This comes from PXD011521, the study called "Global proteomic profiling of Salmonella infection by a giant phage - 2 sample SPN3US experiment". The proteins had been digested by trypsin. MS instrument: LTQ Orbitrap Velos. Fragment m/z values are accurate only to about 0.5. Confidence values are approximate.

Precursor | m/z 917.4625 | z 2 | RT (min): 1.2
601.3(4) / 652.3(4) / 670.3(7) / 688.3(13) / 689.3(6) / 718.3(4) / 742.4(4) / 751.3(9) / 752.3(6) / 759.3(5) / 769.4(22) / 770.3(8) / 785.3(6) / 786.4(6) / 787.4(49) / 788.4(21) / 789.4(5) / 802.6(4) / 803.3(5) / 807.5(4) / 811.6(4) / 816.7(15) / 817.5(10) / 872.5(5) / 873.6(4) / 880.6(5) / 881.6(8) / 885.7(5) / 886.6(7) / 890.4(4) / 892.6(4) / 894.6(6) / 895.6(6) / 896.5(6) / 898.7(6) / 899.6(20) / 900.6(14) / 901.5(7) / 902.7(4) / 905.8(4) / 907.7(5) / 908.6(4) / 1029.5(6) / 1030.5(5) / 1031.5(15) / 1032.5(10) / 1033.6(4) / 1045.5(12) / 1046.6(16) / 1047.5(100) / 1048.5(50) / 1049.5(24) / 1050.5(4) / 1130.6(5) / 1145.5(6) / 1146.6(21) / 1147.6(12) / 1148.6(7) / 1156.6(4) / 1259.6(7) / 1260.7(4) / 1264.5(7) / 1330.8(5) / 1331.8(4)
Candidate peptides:
1. GESTEALVPNM[Oxidation]VATSLAK: 35%
2. another sequence or form: 65%
Neutral mass: 1832.910 Da
Ions assigned:
y10	1047.5
y10+i	1048.5
b8	787.4
b8-H2O	769.4
b8+i	788.4
y11	1146.6
b7	688.3
y11+i	1147.6
b8-H2O+i	770.3
b7-H2O	670.3
y12	1259.6
b11	1145.5
y10-H2O	1029.5
a8	759.3
y13	1330.8
y12+i	1260.7
y13+i	1331.8